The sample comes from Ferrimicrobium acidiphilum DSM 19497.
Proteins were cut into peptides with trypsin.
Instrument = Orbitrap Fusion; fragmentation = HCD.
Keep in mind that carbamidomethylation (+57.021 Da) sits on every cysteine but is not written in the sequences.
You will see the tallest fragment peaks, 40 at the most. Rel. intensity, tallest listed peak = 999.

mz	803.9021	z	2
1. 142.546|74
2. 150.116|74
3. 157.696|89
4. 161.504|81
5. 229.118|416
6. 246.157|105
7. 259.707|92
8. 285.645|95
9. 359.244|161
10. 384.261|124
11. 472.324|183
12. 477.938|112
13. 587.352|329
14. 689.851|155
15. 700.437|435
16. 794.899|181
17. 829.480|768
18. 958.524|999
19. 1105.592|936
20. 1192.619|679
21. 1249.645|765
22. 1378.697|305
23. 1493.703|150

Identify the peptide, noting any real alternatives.
LDEGSFEELDLLAR (99%)

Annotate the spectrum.
y2 +AR 246.157; y3 +L 359.244; y4 +L 472.324; y5 +D 587.352; y6 +L 700.437; y7 +E 829.480; y8 +E 958.524; y9 +F 1105.592; y10 +S 1192.619; y11 +G 1249.645; y12 +E 1378.697; y12 2+ 689.851; y13 +D 1493.703; b2 +LD 229.118; prec-H2O 2+ 794.899

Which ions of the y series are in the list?
y2, y3, y4, y5, y6, y7, y8, y9, y10, y11, y12 and y13.

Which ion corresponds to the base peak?
The ion observed at m/z 958.524 is y8. It represents the last 8 residues (EELDLLAR), charge 1+.

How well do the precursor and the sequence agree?
The error is +0.6 ppm, given a calculated m/z of 803.9016.

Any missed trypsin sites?
Missed cleavages: none.